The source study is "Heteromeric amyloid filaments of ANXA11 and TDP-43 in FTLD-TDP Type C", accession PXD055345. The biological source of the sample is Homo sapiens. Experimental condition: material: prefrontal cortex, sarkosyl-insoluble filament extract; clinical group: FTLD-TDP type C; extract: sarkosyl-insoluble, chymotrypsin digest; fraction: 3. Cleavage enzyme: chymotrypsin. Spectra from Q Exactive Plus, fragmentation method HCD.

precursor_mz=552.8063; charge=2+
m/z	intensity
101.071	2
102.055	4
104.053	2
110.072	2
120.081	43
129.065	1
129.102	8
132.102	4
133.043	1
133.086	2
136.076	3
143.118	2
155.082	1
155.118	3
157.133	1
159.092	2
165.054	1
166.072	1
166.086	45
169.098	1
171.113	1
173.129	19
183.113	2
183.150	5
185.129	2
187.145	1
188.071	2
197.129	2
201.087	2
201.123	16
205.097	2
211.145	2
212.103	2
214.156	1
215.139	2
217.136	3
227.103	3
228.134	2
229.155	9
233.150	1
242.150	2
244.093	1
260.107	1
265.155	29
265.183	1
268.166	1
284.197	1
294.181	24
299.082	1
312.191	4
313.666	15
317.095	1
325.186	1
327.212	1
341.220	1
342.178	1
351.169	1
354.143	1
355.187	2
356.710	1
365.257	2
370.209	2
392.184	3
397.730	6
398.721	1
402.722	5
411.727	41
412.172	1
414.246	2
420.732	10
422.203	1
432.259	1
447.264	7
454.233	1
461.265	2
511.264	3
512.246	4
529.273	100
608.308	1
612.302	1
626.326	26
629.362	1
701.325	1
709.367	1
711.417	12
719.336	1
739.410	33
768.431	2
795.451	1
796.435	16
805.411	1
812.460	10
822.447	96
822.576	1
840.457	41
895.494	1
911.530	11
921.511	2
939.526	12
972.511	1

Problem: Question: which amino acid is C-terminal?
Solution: Phenylalanine, F.

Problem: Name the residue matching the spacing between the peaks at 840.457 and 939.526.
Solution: Between the peaks lies a gap of 99.069, matching valine (V), for which the residue mass is 99.068.

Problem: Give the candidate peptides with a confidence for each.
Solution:
#1 RGISDPLTVF (prob. 99%)

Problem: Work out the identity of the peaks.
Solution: {"imm F": 120.081, "internal GI-CO": 143.118, "y1": 166.086, "internal GI": 171.113, "internal IS-CO": 173.129, "internal IS-H2O": 183.113, "internal PL-CO": 183.150, "internal LT-CO": 187.145, "internal LT-H2O": 197.129, "internal IS": 201.123, "internal PL": 211.145, "internal LT": 215.139, "y2": 265.155, "internal PLT-H2O": 294.181, "internal PLT": 312.191, "b6²⁺": 313.666, "b3": 327.212, "b7²⁺": 370.209, "b8-H2O²⁺": 411.727, "b4": 414.246, "b8²⁺": 420.732, "b9-H2O²⁺": 461.265, "b5-H2O": 511.264, "b5-NH3": 512.246, "b5": 529.273, "b6": 626.326, "a7": 711.417, "b7": 739.410, "a8": 812.460, "b8-H2O": 822.447, "b8": 840.457, "a9": 911.530, "b9-H2O": 921.511, "b9": 939.526}

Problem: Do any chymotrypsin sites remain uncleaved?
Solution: The enzyme failed to cut after L7, giving a count of 1.

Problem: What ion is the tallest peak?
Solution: The signal at m/z 529.273 corresponds to b5, namely the first 5 residues (RGISD), charge 1+.

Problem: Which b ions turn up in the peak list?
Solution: b3, b4, b5, b6, b7, b8 and b9.

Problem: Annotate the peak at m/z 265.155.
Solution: The ion observed at m/z 265.155 is y2. It represents the last 2 residues (VF), charge 1+.